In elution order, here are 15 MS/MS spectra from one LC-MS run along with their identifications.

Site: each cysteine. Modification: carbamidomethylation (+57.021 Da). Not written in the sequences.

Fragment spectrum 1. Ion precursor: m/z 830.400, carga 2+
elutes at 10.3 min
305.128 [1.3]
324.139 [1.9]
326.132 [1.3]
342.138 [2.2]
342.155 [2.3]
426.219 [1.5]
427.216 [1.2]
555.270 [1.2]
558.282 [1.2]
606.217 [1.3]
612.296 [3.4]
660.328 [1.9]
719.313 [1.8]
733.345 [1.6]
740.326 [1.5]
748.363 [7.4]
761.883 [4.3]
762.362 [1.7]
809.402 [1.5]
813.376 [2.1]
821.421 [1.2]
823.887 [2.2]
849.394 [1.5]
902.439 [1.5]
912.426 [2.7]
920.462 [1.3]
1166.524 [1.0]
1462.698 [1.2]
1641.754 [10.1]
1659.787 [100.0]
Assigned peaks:
- 324.139: b3-H2O
- 342.155: b3
- 426.219: y3
- 555.270: b6
- 612.296: b7
- 733.345: y14^2+
- 748.363: y6
- 849.394: y7
- 902.439: y8-H2O
- 912.426: b10
- 920.462: y8
- 1659.787: prec
Candidate sequences:
  HGFGGVGQATHGQHNR, 0.99
Monoisotopic mass: 1658.7774 Da; Protein's organism: Flavobacterium johnsoniae

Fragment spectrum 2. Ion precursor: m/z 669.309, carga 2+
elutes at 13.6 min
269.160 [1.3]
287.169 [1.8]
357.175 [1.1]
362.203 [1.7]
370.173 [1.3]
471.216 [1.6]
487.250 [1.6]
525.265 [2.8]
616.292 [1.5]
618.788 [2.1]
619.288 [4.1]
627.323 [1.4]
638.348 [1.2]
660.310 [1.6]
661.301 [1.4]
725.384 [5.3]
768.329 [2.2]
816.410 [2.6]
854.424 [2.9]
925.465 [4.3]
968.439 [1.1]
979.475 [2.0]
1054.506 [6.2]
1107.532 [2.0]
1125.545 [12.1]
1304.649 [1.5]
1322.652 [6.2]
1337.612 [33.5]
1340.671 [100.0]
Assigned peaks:
- 370.173: b4
- 471.216: b5
- 618.788: y12^2+
- 660.310: prec-H2O^2+
- 768.329: y7
- 968.439: y9
- 1337.612: prec
Candidate sequences:
  TPGNTVSNMSSSR, 0.90
Monoisotopic mass: 1336.6041 Da

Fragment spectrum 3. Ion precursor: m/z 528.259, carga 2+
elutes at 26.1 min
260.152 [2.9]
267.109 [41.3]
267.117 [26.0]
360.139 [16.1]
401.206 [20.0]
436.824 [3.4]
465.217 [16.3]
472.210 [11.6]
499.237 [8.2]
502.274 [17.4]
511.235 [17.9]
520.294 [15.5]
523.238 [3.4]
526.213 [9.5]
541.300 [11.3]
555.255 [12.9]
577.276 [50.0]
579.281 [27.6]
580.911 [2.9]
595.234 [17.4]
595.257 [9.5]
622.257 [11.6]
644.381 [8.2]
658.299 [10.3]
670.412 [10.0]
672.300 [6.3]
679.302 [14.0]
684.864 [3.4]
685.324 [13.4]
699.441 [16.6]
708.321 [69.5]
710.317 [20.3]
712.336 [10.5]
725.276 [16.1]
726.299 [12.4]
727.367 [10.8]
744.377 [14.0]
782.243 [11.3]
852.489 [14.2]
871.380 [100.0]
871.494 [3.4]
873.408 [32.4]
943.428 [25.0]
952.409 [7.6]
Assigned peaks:
- 360.139: internal-TEE
- 577.276: y5
- 708.321: y6
- 871.380: y7
Candidate sequences:
  LAYMTEEAK, 0.90
Monoisotopic mass: 1054.5005 Da; Protein's organism: Flavobacterium johnsoniae

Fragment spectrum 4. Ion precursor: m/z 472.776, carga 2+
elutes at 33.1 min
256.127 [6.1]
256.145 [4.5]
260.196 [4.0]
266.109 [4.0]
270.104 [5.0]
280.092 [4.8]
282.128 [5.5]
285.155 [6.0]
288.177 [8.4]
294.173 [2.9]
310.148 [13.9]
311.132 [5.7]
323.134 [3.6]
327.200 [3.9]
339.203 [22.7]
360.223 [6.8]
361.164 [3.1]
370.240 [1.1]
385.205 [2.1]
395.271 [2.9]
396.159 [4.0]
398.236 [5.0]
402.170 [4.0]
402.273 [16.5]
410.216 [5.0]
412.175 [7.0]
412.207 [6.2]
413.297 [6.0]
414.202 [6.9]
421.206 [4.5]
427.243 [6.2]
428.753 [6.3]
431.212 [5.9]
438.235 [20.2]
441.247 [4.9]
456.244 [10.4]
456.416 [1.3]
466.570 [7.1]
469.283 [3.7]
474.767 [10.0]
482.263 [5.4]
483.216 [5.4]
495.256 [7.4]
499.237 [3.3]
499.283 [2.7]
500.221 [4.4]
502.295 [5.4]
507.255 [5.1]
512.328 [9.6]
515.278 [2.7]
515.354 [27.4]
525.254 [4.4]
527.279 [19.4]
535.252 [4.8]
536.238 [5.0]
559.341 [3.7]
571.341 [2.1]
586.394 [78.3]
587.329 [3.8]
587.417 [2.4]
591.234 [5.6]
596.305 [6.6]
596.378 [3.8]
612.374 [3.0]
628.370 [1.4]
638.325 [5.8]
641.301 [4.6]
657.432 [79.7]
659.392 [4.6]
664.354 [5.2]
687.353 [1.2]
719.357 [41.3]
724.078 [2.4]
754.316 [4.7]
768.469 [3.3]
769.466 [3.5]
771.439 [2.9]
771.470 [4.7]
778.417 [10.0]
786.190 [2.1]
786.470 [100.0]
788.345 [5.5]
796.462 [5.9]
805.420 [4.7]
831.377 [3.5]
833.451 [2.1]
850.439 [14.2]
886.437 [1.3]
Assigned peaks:
- 260.196: y2
- 270.104: b3-H2O
- 402.273: y4
- 412.175: b5-H2O
- 515.354: y5
- 586.394: y6
- 596.305: b7-H2O
- 657.432: y7
- 768.469: y8-H2O
- 786.470: y8
Candidate sequences:
  GTEAAIAAIK, 0.99
Monoisotopic mass: 943.5338 Da; Protein's organism: Flavobacterium johnsoniae

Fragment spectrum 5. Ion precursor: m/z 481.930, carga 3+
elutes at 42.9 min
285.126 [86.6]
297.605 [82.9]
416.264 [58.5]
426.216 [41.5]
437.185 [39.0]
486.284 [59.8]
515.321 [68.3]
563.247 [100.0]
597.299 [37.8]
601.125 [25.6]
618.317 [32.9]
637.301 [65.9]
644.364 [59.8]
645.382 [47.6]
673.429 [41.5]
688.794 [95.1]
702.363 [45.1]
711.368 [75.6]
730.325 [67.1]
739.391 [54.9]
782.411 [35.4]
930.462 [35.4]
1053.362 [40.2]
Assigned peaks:
- 416.264: y4
- 515.321: y5
- 644.364: y6
- 782.411: b7-H2O
Candidate sequences:
  LDKDNTIEVLGAR, 0.90
Monoisotopic mass: 1442.7729 Da; Protein's organism: Flavobacterium johnsoniae

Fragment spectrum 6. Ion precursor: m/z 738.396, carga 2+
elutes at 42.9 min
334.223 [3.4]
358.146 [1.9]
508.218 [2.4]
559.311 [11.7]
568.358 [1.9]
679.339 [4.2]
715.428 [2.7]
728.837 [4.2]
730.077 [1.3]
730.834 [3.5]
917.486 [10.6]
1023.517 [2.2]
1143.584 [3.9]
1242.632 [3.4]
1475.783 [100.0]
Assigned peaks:
- 559.311: y5
- 568.358: b5
- 715.428: b6
- 917.486: b8
- 1143.584: b10
- 1475.783: prec
Candidate sequences:
  RAQLVFSDPEVSK, 0.90
Monoisotopic mass: 1474.7780 Da; Protein's organism: Flavobacterium johnsoniae

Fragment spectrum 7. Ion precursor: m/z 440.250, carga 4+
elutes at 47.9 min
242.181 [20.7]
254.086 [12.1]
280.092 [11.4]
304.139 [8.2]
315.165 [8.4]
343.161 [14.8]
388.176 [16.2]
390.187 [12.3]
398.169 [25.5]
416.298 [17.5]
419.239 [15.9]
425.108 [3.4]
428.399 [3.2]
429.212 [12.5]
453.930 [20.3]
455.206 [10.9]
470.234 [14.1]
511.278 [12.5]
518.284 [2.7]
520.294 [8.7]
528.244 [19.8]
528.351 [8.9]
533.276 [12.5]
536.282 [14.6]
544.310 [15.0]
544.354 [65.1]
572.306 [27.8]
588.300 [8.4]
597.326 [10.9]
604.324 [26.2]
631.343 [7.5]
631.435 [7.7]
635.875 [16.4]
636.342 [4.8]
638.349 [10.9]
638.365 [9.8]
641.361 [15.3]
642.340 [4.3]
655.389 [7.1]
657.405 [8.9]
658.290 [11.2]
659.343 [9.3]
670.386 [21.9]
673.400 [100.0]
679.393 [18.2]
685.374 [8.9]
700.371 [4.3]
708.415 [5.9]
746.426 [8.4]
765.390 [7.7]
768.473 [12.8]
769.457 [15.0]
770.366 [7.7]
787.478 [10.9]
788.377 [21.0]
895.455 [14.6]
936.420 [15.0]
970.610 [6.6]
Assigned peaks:
- 315.165: internal-KDA
- 416.298: y3
- 544.354: y4
- 635.875: y11^2+
- 655.389: y5-H2O
- 670.386: y12-H2O^2+
- 673.400: y5
- 679.393: y12^2+
- 768.473: y6-H2O
- 769.457: y6-NH3
- 770.366: b8-H2O
- 788.377: b8
- 970.610: y8
Candidate sequences:
  AESLSGKDALIEQLKR, 0.90
Monoisotopic mass: 1756.9683 Da; Protein's organism: Flavobacterium johnsoniae

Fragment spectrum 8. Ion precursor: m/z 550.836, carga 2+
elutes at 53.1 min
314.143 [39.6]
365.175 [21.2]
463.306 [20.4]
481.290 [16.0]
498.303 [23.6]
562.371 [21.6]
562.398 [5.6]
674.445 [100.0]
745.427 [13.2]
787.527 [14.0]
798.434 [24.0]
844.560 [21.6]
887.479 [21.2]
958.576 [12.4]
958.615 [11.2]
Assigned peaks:
- 314.143: b4
- 674.445: y6
- 787.527: y7
- 844.560: y8
- 958.576: y9
Candidate sequences:
  AANGIIVLTTK, 0.90
Monoisotopic mass: 1099.6601 Da; Protein's organism: Flavobacterium johnsoniae

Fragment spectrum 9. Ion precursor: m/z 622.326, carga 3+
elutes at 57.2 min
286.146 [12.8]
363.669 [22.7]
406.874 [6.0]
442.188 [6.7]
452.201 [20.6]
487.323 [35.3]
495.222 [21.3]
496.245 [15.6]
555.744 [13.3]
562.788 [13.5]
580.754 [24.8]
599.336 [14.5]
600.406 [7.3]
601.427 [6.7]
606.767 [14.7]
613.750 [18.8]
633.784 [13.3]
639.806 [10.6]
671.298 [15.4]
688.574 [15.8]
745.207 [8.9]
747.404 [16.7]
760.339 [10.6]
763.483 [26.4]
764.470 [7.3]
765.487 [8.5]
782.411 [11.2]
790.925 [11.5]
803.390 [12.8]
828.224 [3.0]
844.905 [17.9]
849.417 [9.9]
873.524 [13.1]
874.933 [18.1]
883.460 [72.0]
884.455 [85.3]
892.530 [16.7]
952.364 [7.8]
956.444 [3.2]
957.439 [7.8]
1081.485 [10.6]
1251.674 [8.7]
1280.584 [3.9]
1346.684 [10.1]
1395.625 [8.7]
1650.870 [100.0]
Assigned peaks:
- 487.323: y4
- 600.406: y5
- 803.390: b14^2+
- 874.933: y15-NH3^2+
- 883.460: y15^2+
- 1650.870: y14
Candidate sequences:
  VDASDKETQQYINLIK, 0.90
Monoisotopic mass: 1863.9578 Da

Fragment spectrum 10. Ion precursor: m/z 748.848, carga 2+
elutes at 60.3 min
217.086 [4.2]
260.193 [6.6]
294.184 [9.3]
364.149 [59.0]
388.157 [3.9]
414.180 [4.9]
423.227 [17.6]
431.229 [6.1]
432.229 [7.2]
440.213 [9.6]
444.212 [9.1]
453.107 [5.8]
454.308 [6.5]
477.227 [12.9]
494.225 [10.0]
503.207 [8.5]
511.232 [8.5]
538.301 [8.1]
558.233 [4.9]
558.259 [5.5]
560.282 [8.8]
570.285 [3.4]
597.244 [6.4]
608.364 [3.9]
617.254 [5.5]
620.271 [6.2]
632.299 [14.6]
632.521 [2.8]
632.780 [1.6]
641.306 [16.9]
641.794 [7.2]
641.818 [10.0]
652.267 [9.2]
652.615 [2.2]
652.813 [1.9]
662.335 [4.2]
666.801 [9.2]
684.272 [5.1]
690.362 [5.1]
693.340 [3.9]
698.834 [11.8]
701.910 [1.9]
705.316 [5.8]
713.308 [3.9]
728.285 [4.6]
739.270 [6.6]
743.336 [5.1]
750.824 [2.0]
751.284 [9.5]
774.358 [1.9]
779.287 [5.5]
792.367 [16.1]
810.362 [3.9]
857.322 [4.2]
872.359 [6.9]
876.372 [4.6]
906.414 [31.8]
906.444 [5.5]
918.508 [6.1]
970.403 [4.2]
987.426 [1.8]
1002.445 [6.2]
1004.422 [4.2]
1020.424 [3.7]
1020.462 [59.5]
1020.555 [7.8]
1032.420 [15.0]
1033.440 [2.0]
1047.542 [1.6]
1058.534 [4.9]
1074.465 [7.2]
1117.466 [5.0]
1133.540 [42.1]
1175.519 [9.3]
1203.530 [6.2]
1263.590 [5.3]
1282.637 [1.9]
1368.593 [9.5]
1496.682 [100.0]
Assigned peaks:
- 294.184: y2
- 364.149: b3
- 414.180: internal-HEF
- 423.227: y3
- 477.227: b4
- 558.259: y9-H2O^2+
- 560.282: y4
- 632.299: y10-NH3^2+
- 705.316: b6
- 774.358: y6-H2O
- 792.367: y6
- 906.414: y7
- 1002.445: y8-H2O
- 1020.462: y8
- 1074.465: b9
- 1133.540: y9
- 1175.519: a10
- 1203.530: b10
- 1263.590: y10-NH3
- 1496.682: prec
Candidate sequences:
  TDFINNMTHEFK, 0.99
Monoisotopic mass: 1495.6766 Da

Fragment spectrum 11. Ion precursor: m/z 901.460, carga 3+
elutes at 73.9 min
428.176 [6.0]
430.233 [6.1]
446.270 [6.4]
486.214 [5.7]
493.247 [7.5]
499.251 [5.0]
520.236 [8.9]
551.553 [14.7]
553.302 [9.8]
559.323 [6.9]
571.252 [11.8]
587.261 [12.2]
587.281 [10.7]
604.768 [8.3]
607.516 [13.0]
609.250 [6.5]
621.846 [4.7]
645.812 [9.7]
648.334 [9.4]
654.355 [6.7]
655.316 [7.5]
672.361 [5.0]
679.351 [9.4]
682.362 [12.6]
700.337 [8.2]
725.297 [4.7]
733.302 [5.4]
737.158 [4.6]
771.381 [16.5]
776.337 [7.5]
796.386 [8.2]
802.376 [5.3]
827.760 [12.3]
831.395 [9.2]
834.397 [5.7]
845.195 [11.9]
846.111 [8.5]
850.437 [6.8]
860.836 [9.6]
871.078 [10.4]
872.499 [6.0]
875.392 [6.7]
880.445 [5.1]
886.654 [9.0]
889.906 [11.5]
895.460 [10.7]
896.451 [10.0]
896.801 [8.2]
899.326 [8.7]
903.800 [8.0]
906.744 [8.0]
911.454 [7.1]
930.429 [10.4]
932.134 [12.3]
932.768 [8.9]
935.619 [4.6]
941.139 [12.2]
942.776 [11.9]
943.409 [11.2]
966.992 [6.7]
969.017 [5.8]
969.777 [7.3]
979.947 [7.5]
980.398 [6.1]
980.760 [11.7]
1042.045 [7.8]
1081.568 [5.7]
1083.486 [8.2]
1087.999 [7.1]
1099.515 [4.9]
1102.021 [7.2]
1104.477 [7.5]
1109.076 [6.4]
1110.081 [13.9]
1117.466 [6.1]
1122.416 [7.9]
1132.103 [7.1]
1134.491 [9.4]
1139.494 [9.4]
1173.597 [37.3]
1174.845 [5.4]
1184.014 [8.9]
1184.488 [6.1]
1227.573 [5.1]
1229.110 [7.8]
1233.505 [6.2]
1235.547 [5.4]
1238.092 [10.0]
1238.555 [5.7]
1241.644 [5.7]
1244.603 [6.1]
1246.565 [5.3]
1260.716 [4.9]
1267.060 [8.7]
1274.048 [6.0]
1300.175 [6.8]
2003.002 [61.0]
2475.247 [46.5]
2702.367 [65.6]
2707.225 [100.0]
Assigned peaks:
- 486.214: b4
- 587.261: b5
- 700.337: b6
- 771.381: b7
- 895.460: prec-H2O^3+
- 1109.076: y20^2+
- 1173.597: y21^2+
- 1229.110: y22-H2O^2+
- 1238.092: y22^2+
- 1241.644: y11
- 2003.002: y18
- 2475.247: y22
Candidate sequences:
  NIEETIAFSDVQNNPELDKIVGEK, 0.90
Monoisotopic mass: 2701.3447 Da; Protein's organism: Flavobacterium johnsoniae

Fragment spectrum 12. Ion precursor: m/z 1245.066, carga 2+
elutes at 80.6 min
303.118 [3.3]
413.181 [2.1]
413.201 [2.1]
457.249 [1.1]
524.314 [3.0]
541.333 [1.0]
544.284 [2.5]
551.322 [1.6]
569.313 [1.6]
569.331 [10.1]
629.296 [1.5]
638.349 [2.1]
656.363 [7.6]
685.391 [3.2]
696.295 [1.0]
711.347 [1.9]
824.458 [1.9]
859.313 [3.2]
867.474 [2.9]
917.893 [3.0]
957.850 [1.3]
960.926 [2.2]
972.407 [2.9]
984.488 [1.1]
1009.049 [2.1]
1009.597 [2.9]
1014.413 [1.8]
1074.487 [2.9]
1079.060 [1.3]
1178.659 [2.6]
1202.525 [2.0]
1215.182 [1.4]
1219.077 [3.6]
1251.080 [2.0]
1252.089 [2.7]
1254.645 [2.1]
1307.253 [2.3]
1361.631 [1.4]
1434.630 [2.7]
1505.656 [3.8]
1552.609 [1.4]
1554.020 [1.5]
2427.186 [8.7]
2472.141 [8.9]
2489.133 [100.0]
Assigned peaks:
- 541.333: a6
- 551.322: b6-H2O
- 569.331: b6
- 638.349: b7-H2O
- 656.363: b7
- 696.295: y5
- 824.458: b9
- 960.926: y16^2+
- 972.407: y7
- 984.488: b10
- 1434.630: y11
- 1505.656: y12
- 2489.133: prec
Candidate sequences:
  GDAVLLSPACASFDLFENYEDR, 0.90
Monoisotopic mass: 2488.1217 Da; Protein's organism: Flavobacterium johnsoniae

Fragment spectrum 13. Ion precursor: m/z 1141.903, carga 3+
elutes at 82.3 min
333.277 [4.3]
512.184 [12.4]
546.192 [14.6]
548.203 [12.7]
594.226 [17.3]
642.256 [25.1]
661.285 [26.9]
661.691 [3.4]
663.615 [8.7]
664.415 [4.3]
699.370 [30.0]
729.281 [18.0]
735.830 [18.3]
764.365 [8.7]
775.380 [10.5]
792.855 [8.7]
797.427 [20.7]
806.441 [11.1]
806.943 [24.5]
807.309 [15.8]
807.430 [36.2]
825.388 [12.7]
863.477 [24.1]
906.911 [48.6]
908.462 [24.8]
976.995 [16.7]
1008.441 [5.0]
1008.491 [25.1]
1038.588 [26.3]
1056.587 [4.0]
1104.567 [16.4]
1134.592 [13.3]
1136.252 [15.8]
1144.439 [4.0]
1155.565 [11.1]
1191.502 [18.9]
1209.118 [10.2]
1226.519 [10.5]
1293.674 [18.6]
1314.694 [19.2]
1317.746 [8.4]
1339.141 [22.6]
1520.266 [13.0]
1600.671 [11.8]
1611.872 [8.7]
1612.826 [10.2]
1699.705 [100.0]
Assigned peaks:
- 546.192: b5
- 642.256: b6-NH3
- 699.370: y13-H2O^2+
- 729.281: b7-NH3
- 775.380: y7
- 797.427: y15-H2O^2+
- 806.441: y15^2+
- 1008.441: b9
- 1104.567: y10
- 1191.502: b11-H2O
- 1314.694: y12
- 1600.671: b14
- 1611.872: y15
- 1699.705: b15
Candidate sequences:
  DNVGCISYVSNDFEVIPVTPLTVELNTDNAK, 0.90
Monoisotopic mass: 3422.6552 Da; Protein's organism: Flavobacterium johnsoniae

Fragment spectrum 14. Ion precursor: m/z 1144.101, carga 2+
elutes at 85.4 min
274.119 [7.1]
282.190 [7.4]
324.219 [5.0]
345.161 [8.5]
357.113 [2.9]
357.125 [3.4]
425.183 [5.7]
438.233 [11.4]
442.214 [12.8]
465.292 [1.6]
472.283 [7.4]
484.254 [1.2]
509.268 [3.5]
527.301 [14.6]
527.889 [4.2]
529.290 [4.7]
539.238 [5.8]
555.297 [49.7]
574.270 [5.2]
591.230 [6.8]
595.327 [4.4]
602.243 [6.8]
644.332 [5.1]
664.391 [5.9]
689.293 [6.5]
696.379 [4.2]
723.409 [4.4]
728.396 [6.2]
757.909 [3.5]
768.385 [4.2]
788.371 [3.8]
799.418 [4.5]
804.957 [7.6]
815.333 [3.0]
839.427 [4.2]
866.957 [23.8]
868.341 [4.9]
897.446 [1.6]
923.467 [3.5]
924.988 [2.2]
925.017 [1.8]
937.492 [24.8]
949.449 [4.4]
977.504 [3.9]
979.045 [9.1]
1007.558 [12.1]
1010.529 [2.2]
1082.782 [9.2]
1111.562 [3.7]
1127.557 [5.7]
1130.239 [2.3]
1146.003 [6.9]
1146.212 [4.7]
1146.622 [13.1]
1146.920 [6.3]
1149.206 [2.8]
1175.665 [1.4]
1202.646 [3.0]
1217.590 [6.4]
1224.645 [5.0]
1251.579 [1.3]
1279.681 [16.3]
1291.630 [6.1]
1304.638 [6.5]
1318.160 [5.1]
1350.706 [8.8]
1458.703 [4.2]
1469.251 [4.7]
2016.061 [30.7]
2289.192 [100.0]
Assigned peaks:
- 274.119: b2
- 345.161: b3
- 438.233: y4
- 442.214: b4
- 509.268: y5
- 527.301: a5
- 555.297: b5
- 866.957: y17^2+
- 937.492: b8
- 1007.558: y20^2+
- 1279.681: y13
- 1350.706: y14
Candidate sequences:
  ICAPIPWVAPFIEGGIGASFGK, 0.90
Monoisotopic mass: 2286.1871 Da; Protein's organism: Flavobacterium johnsoniae

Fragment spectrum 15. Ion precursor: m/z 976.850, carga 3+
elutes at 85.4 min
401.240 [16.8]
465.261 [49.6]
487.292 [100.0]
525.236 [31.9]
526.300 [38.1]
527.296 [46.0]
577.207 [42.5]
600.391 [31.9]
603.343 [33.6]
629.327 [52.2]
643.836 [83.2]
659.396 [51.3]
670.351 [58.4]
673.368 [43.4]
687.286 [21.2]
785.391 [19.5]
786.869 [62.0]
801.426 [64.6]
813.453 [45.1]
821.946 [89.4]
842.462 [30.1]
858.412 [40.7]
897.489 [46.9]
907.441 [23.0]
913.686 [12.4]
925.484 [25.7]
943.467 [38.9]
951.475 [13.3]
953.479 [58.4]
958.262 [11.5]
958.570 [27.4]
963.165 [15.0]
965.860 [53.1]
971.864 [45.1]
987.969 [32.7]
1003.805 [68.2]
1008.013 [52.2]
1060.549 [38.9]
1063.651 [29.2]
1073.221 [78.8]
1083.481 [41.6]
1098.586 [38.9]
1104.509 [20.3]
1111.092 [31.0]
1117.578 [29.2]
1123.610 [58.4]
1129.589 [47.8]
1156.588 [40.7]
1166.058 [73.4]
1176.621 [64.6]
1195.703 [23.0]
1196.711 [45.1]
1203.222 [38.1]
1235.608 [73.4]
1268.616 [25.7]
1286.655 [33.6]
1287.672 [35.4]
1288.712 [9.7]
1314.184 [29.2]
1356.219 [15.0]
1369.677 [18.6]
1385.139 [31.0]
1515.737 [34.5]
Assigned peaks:
- 487.292: y4
- 526.300: b5
- 600.391: y5
- 643.836: y11^2+
- 673.368: b6
- 801.426: b7
- 858.412: y15^2+
- 897.489: b8-NH3
- 951.475: y17^2+
- 1008.013: y18^2+
- 1060.549: y9
- 1195.703: b11-H2O
- 1286.655: y11
- 1314.184: y23-NH3^2+
- 1369.677: y12-H2O
Candidate sequences:
  GLNQIFQLLSVVDNTPENTNMIQALR, 0.90
Monoisotopic mass: 2927.5175 Da; Protein's organism: Flavobacterium johnsoniae

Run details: Organism of origin: Flavobacterium johnsoniae. The sample: medium: CYE medium. Protein cleavage by trypsin. Acquired on timsTOF Pro.